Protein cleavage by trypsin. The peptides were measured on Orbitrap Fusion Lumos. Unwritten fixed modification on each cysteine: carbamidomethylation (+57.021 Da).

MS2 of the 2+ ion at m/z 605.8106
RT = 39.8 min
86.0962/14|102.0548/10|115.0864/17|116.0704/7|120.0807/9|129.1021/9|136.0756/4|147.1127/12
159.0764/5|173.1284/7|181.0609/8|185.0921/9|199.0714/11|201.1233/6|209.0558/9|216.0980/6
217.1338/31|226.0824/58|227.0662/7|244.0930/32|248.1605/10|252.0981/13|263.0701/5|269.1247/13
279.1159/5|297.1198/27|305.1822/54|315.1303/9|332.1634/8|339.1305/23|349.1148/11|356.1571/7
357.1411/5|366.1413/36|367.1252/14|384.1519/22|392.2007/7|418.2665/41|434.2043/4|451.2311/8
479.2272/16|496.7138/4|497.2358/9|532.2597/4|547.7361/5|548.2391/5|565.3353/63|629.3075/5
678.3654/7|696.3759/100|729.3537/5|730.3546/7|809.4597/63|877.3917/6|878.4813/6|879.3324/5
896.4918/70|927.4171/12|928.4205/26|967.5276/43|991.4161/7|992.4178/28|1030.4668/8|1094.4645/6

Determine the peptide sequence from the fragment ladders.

The precursor sits at m/z 605.8106 with charge 2+, so the neutral mass is 1209.607 Da.

Beginning at water plus a proton (19.018), read the y ions from the C-terminus:
y1 147.1127: +128.0949 = K
y2 248.1605: +101.0478 = T
y3 305.1822: +57.0217 = G
y4 418.2665: +113.0843 = L/I
y5 565.3353: +147.0688 = F
y6 696.3759: +131.0406 = M
y7 809.4597: +113.0838 = L/I
y8 896.4918: +87.0321 = S
y9 967.5276: +71.0358 = A
From the end of the y ladder to the whole peptide (MH+): 243.09 = a mass that would fit D + Q, or E + N, or G + W

The b series is read from the N-terminus and starts from a proton (1.007):
b2 244.0930: +243.0857 = a mass that would fit D + Q, or E + N, or G + W
b3 315.1303: +71.0373 = A

Sequence with mass gaps: <gap 243.0857>ASLMFLGTK. L is written for L/I.

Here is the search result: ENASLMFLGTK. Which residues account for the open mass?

Gap 243.0857 -> EN (243.086)
The whole peptide comes to 1209.606 Da, against 1209.607 measured.

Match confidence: 99%
What each peak is: 86.0962 imm(L/I), 102.0548 a1, 120.0807 imm(F), 129.1021 y1-H2O, 147.1127 y1, 159.0764 int(AS), 173.1284 int(SL-CO), 201.1233 int(SL), 216.0980 a2, 226.0824 b2-H2O, 227.0662 b2-NH3, 244.0930 b2, 248.1605 y2, 279.1159 int(MF), 297.1198 b3-H2O, 305.1822 y3, 315.1303 b3, 332.1634 int(SLM), 384.1519 b4-H2O, 392.2007 int(LMF), 418.2665 y4, 497.2358 b5-H2O, 565.3353 y5, 678.3654 y6-H2O, 696.3759 y6, 809.4597 y7, 878.4813 y8-H2O, 896.4918 y8, 967.5276 y9